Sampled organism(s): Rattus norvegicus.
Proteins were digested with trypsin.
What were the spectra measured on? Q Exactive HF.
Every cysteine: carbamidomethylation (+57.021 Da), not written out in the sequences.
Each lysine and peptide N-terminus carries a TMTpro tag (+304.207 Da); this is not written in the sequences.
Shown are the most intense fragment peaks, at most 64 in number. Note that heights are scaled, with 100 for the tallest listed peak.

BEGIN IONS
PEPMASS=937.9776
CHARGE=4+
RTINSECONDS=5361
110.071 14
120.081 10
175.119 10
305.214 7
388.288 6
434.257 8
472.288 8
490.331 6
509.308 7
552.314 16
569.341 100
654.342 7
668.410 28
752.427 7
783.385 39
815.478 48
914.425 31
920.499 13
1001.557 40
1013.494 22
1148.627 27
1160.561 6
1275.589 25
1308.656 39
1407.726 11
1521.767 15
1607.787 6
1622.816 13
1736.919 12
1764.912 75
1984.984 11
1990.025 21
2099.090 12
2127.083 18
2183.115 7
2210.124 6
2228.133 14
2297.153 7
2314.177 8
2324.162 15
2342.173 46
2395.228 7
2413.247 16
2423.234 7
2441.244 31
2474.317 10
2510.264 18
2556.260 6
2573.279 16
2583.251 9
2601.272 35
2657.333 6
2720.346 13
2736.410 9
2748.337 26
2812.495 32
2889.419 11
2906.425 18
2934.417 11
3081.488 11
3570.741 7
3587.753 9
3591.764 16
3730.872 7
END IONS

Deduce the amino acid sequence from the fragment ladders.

The precursor ion (m/z 937.9776, charge 4+) has a neutral mass of 3747.881 Da.

Stepping through the y ions from the C-terminus, beginning from water plus a proton (19.018):
y1 175.119: +156.101 = R
y(n) 472.288: +297.169 = a stretch that the mass alone does not identify
y(n) 569.341: +97.053 = P
y(n) 668.410: +99.069 = V
y(n) 815.478: +147.068 = F
y(n) 1001.557: +186.079 = W
y(n) 1148.627: +147.070 = F
y(n) 1308.656: +160.029 = C(+57.02)
y(n) 1407.726: +99.070 = V
y(n) 1521.767: +114.041 = N
y(n) 1622.816: +101.049 = T
y(n) 1984.984: +362.168 = a stretch that the mass alone does not identify
y(n) 2474.317: +489.333 = possibly G + K(+304.21)
y(n) 2736.410: +262.093 = possibly D + F, or M + M
Gap between the last y ion and the whole peptide (MH+): 1012.48 = a stretch that the mass alone does not identify

b series | from N-terminus | start H+ (1.007):
b1 434.257: +433.250 = E with the terminal +304.21
b3 654.342: +220.085 = possibly G + Y
b4 783.385: +129.043 = E
b5 914.425: +131.040 = M
b6 1013.494: +99.069 = V
b7 1160.561: +147.067 = F
b8 1275.589: +115.028 = D
b10 1764.912: +489.323 = possibly G + K(+304.21)
b12 1990.025: +225.113 = possibly P + Q
b13 2127.083: +137.058 = H
b14 2228.133: +101.050 = T
b15 2342.173: +114.040 = N
b16 2441.244: +99.071 = V
b17 2601.272: +160.028 = C(+57.02)
b18 2748.337: +147.065 = F
b19 2934.417: +186.080 = W
b20 3081.488: +147.071 = F

Reading, N- to C-terminus: E[gap 220.085]EMVFD[gap 489.323][gap 225.113]HTNVCFWFVP[gap 297.169]R (unresolved stretches are given as masses).

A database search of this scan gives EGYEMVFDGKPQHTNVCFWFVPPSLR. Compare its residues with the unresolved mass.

220.085: GY, 220.085 by calculation
489.323: GK[TMTpro], 489.324 by calculation
225.113: PQ, 225.111 by calculation
297.169: PSL, 297.169 by calculation
Calculated mass 3747.883 Da; observed 3747.881 Da.

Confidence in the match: 0.99
Ion assignments:
110.071  Imm-H
120.081  Imm-F
175.119  y1
305.214  whole tag
434.257  b1
472.288  y4
490.331  int(GK)
552.314  y5-NH3
569.341  y5
654.342  b3
668.410  y6
752.427  int(FDGK)
783.385  b4
815.478  y7
914.425  b5
1001.557  y8
1013.494  b6
1148.627  y9
1160.561  b7
1275.589  b8
1308.656  y10
1407.726  y11
1521.767  y12
1622.816  y13
1736.919  a10
1764.912  b10
1984.984  y16
1990.025  b12
2099.090  a13
2127.083  b13
2210.124  b14-H2O
2228.133  b14
2314.177  a15
2324.162  b15-H2O
2342.173  b15
2413.247  a16
2423.234  b16-H2O
2441.244  b16
2474.317  y18
2573.279  a17
2583.251  b17-H2O
2601.272  b17
2720.346  a18
2736.410  y20
2748.337  b18
2906.425  a19
2934.417  b19
3081.488  b20